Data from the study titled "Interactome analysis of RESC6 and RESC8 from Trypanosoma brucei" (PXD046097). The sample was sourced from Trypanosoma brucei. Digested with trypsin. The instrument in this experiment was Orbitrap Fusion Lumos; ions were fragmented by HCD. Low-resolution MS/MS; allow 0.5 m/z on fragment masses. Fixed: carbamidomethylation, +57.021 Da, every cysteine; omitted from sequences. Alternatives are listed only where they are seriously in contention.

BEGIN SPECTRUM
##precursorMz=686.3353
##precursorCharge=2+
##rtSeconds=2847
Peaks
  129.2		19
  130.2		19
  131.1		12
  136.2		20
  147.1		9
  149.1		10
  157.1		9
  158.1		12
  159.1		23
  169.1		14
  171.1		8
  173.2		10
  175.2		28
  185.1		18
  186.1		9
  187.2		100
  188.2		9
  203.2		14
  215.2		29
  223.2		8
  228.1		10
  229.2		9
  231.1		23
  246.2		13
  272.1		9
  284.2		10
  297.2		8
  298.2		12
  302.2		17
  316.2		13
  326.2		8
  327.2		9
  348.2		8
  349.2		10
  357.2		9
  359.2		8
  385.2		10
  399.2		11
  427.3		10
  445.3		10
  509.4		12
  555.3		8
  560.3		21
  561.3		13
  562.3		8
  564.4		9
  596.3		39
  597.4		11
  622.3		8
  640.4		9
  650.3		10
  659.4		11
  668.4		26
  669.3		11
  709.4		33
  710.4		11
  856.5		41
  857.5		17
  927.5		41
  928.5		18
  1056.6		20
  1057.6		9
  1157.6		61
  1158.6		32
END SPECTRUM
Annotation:
* 187.2 = a2
* 1157.6 = y10
* 927.5 = y8
* 856.5 = y7
* 596.3 = y5
* 709.4 = y6
* 1158.6 = y10 isotope
* 215.2 = b2
* 175.2 = y1
* 1056.6 = y9
* 928.5 = y8 isotope
* 857.5 = y7 isotope
* 316.2 = b3
* 298.2 = b3-H2O
* 509.4 = y4
* 597.4 = y5 isotope
* 710.4 = y6 isotope
* 349.2 = y3
* 427.3 = b4-H2O
* 445.3 = b4
* 1057.6 = y9 isotope
Shortlist:
1. TITEAFLSCSSR 0.99
PTMs: only the fixed ones | Precursor error: +4.4 ppm | Explained intensity: 52% | Bonds covered: 9 of 11 | Protein's organism: Trypanosoma brucei